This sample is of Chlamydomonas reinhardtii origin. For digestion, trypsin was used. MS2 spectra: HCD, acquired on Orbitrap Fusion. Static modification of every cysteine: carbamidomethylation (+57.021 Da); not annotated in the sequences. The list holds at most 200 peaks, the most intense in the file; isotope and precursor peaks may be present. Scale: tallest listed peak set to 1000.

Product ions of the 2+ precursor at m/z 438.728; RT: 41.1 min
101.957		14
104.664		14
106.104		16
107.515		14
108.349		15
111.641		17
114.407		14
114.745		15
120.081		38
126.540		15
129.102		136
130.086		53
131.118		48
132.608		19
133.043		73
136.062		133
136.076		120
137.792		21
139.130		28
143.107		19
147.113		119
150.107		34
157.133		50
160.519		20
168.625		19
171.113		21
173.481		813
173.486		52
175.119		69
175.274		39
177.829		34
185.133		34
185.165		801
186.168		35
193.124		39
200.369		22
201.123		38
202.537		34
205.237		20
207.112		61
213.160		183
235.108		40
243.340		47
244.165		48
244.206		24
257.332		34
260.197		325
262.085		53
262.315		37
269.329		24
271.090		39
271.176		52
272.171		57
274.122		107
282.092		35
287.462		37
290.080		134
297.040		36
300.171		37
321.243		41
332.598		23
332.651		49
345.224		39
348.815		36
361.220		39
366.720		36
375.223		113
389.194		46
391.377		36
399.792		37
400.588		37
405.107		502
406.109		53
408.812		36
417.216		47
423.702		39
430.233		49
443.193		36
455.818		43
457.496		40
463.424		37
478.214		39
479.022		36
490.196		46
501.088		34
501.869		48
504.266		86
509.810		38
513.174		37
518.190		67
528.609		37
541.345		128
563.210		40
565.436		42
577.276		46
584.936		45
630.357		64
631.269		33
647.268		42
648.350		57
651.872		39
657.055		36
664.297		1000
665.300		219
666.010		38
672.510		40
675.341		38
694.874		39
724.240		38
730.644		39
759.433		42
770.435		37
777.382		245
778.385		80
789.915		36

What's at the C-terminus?
K = lysine.

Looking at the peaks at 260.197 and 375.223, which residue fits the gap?
It works out to 115.026, which fits aspartate (D) (residue mass 115.027).

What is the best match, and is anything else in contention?
VLCEDLK
Conf.: very strong
Lower-ranked matches: none in contention

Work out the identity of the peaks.
129.102 = y1-H2O, 130.086 = y1-NH3, 133.043 = C(cam) immonium, 147.113 = y1, 185.165 = a2, 186.168 = a2 M+1, 213.160 = b2, 260.197 = y2, 332.651 = y5^2, 375.223 = y3, 389.194 = y6^2, 405.107 = CED internal, 406.109 = CED internal M+1, 504.266 = y4, 518.190 = LCED internal, 647.268 = y5-NH3, 664.297 = y5, 665.300 = y5 M+1, 777.382 = y6, 778.385 = y6 M+1

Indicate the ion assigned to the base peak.
The m/z 664.297 peak is y5, meaning the last 5 residues (CEDLK), charge 1+.

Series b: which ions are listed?
b2.